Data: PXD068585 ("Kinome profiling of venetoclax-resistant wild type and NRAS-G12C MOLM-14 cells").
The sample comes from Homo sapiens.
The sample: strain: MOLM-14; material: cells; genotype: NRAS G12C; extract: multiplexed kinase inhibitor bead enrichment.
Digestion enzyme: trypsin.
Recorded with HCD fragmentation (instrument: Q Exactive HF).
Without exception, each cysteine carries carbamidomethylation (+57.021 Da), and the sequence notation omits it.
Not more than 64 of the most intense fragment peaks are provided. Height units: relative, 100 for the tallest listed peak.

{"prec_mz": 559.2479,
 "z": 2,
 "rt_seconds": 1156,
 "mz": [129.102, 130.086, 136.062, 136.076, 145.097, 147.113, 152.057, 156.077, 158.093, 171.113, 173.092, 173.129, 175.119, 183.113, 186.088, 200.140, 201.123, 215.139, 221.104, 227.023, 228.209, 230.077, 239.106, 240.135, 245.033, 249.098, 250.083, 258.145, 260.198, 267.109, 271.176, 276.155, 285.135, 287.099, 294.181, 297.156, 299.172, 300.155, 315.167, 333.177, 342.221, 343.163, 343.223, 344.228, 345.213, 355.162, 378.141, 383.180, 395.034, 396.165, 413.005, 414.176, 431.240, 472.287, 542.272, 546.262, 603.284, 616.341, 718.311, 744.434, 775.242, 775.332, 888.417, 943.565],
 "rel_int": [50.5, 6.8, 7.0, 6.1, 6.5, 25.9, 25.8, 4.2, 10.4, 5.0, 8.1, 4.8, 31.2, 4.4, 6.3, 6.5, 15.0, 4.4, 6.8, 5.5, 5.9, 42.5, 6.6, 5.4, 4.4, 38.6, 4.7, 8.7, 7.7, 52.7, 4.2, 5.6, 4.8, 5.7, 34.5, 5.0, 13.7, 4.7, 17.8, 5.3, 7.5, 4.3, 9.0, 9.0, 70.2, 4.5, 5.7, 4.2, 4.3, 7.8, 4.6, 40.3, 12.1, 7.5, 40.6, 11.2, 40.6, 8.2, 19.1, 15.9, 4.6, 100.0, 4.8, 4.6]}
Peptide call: GGN(deam)IGDGGGAADR, 0.95
PTMs: deamidation on N3 | Elemental formula: C42H68N16O20 | Precursor mass error: +1.5 ppm | Matched intensity: 31% | Bond coverage: 6 of 12 | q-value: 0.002 | From protein: Transitional endoplasmic reticulum ATPase (VCP, P55072) | Position in protein: 587-599 | Organism: Homo sapiens | Measured neutral mass: 1116.481 Da
Labelled peaks: 775.33 y9; 230.08 b3; 603.28 y7; 175.12 y1; 718.31 y8; 315.17 a4; 546.26 y6; 158.09 y1-NH3; 186.09 internal-GGA; 287.10 internal-GDGG; 888.42 y10; 343.16 b4